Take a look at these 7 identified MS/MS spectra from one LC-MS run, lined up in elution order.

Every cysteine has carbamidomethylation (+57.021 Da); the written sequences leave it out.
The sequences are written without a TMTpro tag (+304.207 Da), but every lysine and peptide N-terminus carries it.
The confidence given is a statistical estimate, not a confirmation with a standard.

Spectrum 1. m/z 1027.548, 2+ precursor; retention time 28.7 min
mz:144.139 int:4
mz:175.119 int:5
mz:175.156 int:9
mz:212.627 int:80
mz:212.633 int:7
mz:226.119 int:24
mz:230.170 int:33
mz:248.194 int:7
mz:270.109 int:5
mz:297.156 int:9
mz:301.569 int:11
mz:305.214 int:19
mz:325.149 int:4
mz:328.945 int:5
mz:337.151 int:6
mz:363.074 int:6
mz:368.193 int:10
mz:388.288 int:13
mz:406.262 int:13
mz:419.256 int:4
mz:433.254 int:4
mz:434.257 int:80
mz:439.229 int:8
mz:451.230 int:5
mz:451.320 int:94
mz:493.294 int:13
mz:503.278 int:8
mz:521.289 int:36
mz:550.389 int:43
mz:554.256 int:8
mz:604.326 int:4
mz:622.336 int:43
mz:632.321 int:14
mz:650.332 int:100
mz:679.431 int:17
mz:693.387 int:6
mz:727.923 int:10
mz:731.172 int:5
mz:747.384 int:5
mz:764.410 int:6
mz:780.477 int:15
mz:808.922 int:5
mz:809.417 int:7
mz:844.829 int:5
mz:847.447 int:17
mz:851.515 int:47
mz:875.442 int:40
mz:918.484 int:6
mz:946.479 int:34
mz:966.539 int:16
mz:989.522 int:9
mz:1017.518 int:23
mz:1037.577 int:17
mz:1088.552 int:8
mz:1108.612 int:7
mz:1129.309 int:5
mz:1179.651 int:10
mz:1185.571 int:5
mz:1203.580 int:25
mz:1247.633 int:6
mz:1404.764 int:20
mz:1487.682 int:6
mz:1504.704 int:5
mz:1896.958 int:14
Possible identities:
#1 ESEPQAAADATEVK (confidence 99%)
Explained intensity: 75%; Residues the ladder does not order: none
Peak identities: 451.320 -> y1 +K; 550.389 -> y2 +V; 679.431 -> y3 +E; 780.477 -> y4 +T; 851.515 -> y5 +A; 966.539 -> y6 +D; 1037.577 -> y7 +A; 1108.612 -> y8 +A; 1179.651 -> y9 +A; 1404.764 -> y11 +PQ; 434.257 -> b1 +E; 521.289 -> b2 +S; 650.332 -> b3 +E; 747.384 -> b4 +P; 875.442 -> b5 +Q; 946.479 -> b6 +A; 1017.518 -> b7 +A; 1088.552 -> b8 +A; 1203.580 -> b9 +D; 1504.704 -> b12 +ATE; 503.278 -> b2-H2O; 632.321 -> b3-H2O; 1185.571 -> b9-H2O; 1487.682 -> b12-NH3; 406.262 -> a1; 493.294 -> a2; 622.336 -> a3; 847.447 -> a5; 918.484 -> a6; 989.522 -> a7; 226.119 -> int. PQ; 297.156 -> int. PQA; 368.193 -> int. PQAA; 439.229 -> int. PQAAA; 554.256 -> int. PQAAAD; 305.214 -> whole tag

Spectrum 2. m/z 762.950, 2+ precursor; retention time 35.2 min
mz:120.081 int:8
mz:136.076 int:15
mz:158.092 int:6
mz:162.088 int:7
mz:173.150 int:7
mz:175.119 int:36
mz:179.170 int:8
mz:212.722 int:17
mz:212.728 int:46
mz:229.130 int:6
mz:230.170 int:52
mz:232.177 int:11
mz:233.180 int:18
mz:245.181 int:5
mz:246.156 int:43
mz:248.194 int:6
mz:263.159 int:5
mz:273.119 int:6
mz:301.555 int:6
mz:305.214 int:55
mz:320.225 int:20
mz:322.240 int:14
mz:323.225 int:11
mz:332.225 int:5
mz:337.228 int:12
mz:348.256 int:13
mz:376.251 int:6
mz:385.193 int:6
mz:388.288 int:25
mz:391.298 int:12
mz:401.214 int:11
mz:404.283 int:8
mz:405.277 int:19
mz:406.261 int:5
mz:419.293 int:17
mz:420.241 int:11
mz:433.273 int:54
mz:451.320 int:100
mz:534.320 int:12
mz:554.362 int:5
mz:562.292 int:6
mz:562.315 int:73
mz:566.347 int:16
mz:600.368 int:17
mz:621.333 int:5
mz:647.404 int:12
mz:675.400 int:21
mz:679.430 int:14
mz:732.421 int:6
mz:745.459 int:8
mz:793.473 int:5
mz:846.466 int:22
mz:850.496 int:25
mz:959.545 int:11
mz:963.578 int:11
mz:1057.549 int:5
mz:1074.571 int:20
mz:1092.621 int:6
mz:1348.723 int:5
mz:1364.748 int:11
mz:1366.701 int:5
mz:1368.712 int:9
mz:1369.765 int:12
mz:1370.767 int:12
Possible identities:
#1 QEIGNLDK (confidence 99%)
Explained intensity: 46%; Residues the ladder does not order: none
Peak identities: 451.320 -> y1 +K; 566.347 -> y2 +D; 679.430 -> y3 +L; 793.473 -> y4 +N; 850.496 -> y5 +G; 963.578 -> y6 +I; 1092.621 -> y7 +E; 433.273 -> b1 +Q; 562.315 -> b2 +E; 675.400 -> b3 +I; 732.421 -> b4 +G; 846.466 -> b5 +N; 959.545 -> b6 +L; 1074.571 -> b7 +D; 1057.549 -> b7-NH3; 405.277 -> a1; 534.320 -> a2; 647.404 -> a3; 305.214 -> whole tag

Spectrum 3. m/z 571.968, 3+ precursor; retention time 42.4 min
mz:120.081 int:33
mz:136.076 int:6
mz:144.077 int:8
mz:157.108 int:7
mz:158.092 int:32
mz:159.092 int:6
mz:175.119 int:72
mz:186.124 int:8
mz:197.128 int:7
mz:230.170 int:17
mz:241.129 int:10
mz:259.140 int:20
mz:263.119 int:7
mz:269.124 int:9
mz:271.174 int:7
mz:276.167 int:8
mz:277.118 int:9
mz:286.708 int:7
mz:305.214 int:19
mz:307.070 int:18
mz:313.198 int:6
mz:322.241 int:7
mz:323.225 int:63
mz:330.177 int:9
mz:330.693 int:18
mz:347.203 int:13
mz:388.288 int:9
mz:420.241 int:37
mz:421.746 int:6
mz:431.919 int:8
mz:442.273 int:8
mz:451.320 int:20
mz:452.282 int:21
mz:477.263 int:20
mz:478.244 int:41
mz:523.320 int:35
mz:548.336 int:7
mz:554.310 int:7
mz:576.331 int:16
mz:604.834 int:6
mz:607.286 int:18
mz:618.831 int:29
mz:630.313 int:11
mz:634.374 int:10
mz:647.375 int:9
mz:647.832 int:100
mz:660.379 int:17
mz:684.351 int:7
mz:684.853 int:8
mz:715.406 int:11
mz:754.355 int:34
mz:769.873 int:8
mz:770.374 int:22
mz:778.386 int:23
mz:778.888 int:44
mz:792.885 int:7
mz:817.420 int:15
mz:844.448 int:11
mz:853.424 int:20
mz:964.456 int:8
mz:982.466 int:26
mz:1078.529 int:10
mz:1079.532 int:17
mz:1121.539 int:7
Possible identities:
#1 DGVREVFEMATR (confidence 99%)
Explained intensity: 56%; Residues the ladder does not order: none
Peak identities: 175.119 -> y1 +R; 276.167 -> y2 +T; 347.203 -> y3 +A; 478.244 -> y4 +M; 607.286 -> y5 +E; 754.355 -> y6 +F; 853.424 -> y7 +V; 982.466 -> y8 +E; 647.832 -> y11 2+ +GVR; 420.241 -> b1 +D; 477.263 -> b2 +G; 576.331 -> b3 +V; 554.310 -> b7 2+; 618.831 -> b8 2+ +E; 684.351 -> b9 2+ +M; 157.108 -> y1-H2O; 158.092 -> y1-NH3; 259.140 -> y2-NH3; 330.177 -> y3-NH3; 964.456 -> y8-H2O; 1121.539 -> y9-NH3; 715.406 -> b4-NH3; 844.448 -> b5-NH3; 548.336 -> a3; 277.118 -> int. FE; 313.198 -> int. GVR; 120.081 -> imm. F; 305.214 -> whole tag; 684.853 -> b9 2+ M+1

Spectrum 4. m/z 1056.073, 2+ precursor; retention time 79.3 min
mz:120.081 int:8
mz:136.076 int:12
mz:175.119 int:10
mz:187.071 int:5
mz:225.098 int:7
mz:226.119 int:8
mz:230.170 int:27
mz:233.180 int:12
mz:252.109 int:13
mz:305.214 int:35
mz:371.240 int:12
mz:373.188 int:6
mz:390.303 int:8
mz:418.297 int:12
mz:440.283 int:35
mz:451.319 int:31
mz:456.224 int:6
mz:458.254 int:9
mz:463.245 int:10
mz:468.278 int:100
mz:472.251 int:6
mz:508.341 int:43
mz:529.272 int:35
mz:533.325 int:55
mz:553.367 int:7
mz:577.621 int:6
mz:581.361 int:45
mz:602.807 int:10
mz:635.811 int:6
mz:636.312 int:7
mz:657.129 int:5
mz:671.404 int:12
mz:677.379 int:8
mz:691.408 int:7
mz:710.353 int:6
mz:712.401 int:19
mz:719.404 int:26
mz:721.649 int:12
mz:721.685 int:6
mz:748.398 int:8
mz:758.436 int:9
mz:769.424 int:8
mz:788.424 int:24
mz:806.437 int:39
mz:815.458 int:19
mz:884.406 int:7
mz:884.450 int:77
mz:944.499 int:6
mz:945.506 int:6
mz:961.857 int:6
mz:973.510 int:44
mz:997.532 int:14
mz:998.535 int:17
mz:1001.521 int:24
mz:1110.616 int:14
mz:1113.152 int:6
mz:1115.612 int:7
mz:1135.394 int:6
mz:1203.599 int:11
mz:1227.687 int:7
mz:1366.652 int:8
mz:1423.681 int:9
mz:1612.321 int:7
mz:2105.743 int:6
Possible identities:
#1 YLMGDLLGEGSYGK (confidence 99%)
Explained intensity: 50%; Residues the ladder does not order: none
Peak identities: 451.319 -> y1 +K; 508.341 -> y2 +G; 671.404 -> y3 +Y; 758.436 -> y4 +S; 815.458 -> y5 +G; 944.499 -> y6 +E; 1001.521 -> y7 +G; 1227.687 -> y9 +LL; 468.278 -> b1 +Y; 581.361 -> b2 +L; 712.401 -> b3 +M; 769.424 -> b4 +G; 884.450 -> b5 +D; 997.532 -> b6 +L; 1110.616 -> b7 +L; 440.283 -> a1; 553.367 -> a2; 187.071 -> int. GE; 136.076 -> imm. Y; 305.214 -> whole tag; 945.506 -> y6 M+1; 998.535 -> b6 M+1

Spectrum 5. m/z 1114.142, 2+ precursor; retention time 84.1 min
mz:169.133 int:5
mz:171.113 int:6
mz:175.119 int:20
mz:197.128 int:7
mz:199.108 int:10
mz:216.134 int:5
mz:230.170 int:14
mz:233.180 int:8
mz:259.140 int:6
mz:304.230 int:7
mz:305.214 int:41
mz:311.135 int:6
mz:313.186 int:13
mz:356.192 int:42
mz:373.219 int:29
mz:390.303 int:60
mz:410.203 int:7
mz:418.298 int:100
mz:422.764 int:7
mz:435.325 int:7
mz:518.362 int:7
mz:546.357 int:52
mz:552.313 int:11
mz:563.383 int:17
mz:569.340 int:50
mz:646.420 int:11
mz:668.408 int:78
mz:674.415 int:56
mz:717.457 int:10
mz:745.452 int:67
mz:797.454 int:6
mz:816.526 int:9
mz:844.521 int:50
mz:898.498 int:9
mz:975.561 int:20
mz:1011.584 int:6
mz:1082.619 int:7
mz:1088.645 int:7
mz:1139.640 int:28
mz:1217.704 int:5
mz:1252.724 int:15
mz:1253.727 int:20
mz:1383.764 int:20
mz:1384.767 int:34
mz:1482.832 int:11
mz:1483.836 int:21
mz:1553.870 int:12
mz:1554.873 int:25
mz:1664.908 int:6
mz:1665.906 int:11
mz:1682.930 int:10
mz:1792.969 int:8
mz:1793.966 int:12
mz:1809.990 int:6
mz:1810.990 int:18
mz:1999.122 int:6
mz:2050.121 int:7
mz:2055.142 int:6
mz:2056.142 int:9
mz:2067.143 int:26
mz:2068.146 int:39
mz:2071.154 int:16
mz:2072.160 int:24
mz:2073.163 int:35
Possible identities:
#1 LQQAVMLGALTEVPVPTR (confidence 99%)
Explained intensity: 71%; Residues the ladder does not order: P14-V15, P16-T17
Peak identities: 175.119 -> y1 +R; 373.219 -> y3 +PT; 569.340 -> y5 +PV; 668.408 -> y6 +V; 797.454 -> y7 +E; 898.498 -> y8 +T; 1011.584 -> y9 +L; 1082.619 -> y10 +A; 1139.640 -> y11 +G; 1252.724 -> y12 +L; 1383.764 -> y13 +M; 1482.832 -> y14 +V; 1553.870 -> y15 +A; 1809.990 -> y17 +QQ; 418.298 -> b1 +L; 546.357 -> b2 +Q; 674.415 -> b3 +Q; 745.452 -> b4 +A; 844.521 -> b5 +V; 975.561 -> b6 +M; 1088.645 -> b7 +L; 259.140 -> y2-NH3; 356.192 -> y3-NH3; 552.313 -> y5-NH3; 1664.908 -> y16-NH3; 1792.969 -> y17-NH3; 390.303 -> a1; 518.362 -> a2; 646.420 -> a3; 717.457 -> a4; 816.526 -> a5; 169.133 -> int. VP-CO; 171.113 -> int. AV; 197.128 -> int. VP; 199.108 -> int. PT; 305.214 -> whole tag; 1253.727 -> y12 M+1; 1665.906 -> y16-NH3 M+1; 1793.966 -> y17-NH3 M+1

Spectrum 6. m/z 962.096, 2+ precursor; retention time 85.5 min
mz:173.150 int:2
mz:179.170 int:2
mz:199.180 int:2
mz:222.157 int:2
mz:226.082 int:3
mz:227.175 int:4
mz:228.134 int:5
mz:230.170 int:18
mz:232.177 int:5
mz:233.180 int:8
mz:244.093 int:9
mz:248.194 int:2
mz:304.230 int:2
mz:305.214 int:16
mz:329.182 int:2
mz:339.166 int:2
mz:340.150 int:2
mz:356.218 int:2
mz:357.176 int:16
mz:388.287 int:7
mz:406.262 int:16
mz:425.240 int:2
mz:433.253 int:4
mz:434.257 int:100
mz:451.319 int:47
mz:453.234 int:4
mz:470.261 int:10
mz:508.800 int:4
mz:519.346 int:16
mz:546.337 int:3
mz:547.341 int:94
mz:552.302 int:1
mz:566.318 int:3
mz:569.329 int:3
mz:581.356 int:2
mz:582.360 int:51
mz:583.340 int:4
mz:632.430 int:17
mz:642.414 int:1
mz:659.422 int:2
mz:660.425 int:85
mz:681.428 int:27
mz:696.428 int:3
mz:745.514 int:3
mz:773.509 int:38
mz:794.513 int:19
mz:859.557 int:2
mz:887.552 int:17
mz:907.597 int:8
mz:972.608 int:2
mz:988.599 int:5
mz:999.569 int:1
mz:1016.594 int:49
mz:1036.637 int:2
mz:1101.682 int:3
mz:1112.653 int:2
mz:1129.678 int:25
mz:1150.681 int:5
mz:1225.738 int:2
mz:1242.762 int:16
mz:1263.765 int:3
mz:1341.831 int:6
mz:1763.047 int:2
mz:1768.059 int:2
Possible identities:
#1 ELIINEILVMK (confidence 99%)
Explained intensity: 89%; Residues the ladder does not order: none
Peak identities: 451.319 -> y1 +K; 582.360 -> y2 +M; 681.428 -> y3 +V; 794.513 -> y4 +L; 907.597 -> y5 +I; 1036.637 -> y6 +E; 1150.681 -> y7 +N; 1263.765 -> y8 +I; 434.257 -> b1 +E; 547.341 -> b2 +L; 660.425 -> b3 +I; 773.509 -> b4 +I; 887.552 -> b5 +N; 1016.594 -> b6 +E; 1129.678 -> b7 +I; 1242.762 -> b8 +L; 1341.831 -> b9 +V; 642.414 -> b3-H2O; 999.569 -> b6-NH3; 1112.653 -> b7-NH3; 1225.738 -> b8-NH3; 406.262 -> a1; 519.346 -> a2; 632.430 -> a3; 745.514 -> a4; 859.557 -> a5; 988.599 -> a6; 1101.682 -> a7; 199.180 -> int. LI-CO; 226.082 -> int. NE-H2O; 227.175 -> int. LI; 228.134 -> int. IN; 244.093 -> int. NE; 339.166 -> int. INE-H2O; 356.218 -> int. EIL; 357.176 -> int. INE; 470.261 -> int. IINE; 305.214 -> whole tag

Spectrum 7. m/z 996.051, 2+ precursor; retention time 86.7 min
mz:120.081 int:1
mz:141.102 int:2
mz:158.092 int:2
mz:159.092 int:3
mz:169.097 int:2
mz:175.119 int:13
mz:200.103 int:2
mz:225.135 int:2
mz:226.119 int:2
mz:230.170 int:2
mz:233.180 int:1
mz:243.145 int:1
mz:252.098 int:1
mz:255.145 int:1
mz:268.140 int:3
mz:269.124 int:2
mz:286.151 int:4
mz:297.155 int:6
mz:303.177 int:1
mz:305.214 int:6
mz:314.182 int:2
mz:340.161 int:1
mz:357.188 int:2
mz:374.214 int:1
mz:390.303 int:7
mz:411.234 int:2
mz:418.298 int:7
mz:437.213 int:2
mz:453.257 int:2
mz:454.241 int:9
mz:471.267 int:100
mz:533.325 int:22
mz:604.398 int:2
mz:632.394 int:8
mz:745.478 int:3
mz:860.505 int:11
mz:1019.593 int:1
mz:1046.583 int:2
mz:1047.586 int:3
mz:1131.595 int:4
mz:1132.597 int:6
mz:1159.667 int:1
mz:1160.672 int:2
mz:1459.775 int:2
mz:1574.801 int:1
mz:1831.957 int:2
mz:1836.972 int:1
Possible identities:
#1 IDVIDWLVFDPAQR (confidence 99%)
Explained intensity: 85%; Residues the ladder does not order: V8-D10
Peak identities: 175.119 -> y1 +R; 303.177 -> y2 +Q; 374.214 -> y3 +A; 471.267 -> y4 +P; 1131.595 -> y9; 418.298 -> b1 +I; 533.325 -> b2 +D; 632.394 -> b3 +V; 745.478 -> b4 +I; 860.505 -> b5 +D; 1046.583 -> b6 +W; 1159.667 -> b7 +L; 158.092 -> y1-NH3; 286.151 -> y2-NH3; 357.188 -> y3-NH3; 453.257 -> y4-H2O; 454.241 -> y4-NH3; 390.303 -> a1; 604.398 -> a3; 141.102 -> int. PA-CO; 169.097 -> int. PA; 200.103 -> int. AQ; 297.155 -> int. PAQ; 120.081 -> imm. F; 159.092 -> imm. W; 305.214 -> whole tag; 1160.672 -> b7 M+1

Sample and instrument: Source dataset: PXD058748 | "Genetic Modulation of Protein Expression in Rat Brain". The material is from Rattus norvegicus. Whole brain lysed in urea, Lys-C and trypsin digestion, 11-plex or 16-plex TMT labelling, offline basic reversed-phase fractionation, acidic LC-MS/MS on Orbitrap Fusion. Peptides were generated by digestion with trypsin. Mass spectrometer Orbitrap Fusion, fragmentation HCD.